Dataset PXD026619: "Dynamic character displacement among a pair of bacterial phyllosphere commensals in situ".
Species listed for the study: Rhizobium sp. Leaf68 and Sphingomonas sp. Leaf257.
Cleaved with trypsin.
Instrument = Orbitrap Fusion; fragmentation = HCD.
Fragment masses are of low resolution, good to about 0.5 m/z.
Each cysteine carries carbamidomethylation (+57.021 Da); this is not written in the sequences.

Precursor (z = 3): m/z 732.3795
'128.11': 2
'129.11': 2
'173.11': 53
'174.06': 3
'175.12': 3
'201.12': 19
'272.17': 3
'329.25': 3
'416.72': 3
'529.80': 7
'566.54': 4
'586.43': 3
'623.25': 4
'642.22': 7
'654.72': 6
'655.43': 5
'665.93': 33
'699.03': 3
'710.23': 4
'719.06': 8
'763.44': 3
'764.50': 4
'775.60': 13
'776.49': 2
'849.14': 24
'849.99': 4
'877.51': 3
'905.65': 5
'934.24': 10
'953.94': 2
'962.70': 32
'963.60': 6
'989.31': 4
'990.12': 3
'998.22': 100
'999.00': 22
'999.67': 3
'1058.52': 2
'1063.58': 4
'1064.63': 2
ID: TVAGGLFLQHLPEGEEGRER, confident
PTMs: none
Elemental formula: C95H151N29O31
Monoisotopic mass: 2194.1131 Da
Precursor mass error: +1.6 ppm
Cleavages seen: 9 of 19
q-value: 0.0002
Order not shown by the fragments: T1-V2, F7-L8, Q9-H10, P12-E13, G14-R20
Assignments:
'128.11': 2 none
'129.11': 2 none
'173.11': 53 a(2)
'174.06': 3 none
'175.12': 3 none
'201.12': 19 b(2)
'272.17': 3 b(3)
'329.25': 3 b(4)
'416.72': 3 y(7)^2+
'529.80': 7 y(9)^2+
'566.54': 4 none
'586.43': 3 y(10)^2+
'623.25': 4 none
'642.22': 7 none
'654.72': 6 none
'655.43': 5 none
'665.93': 33 y(18)^3+
'699.03': 3 none
'710.23': 4 none
'719.06': 8 y(12)^2+
'763.44': 3 none
'764.50': 4 none
'775.60': 13 y(13)^2+ or b(15)^2+
'776.49': 2 none
'849.14': 24 y(14)^2+
'849.99': 4 none
'877.51': 3 none
'905.65': 5 y(15)^2+
'934.24': 10 y(16)^2+
'953.94': 2 none
'962.70': 32 y(17)^2+
'963.60': 6 none
'989.31': 4 none
'990.12': 3 none
'998.22': 100 y(18)^2+
'999.00': 22 none
'999.67': 3 none
'1058.52': 2 y(9)
'1063.58': 4 none
'1064.63': 2 none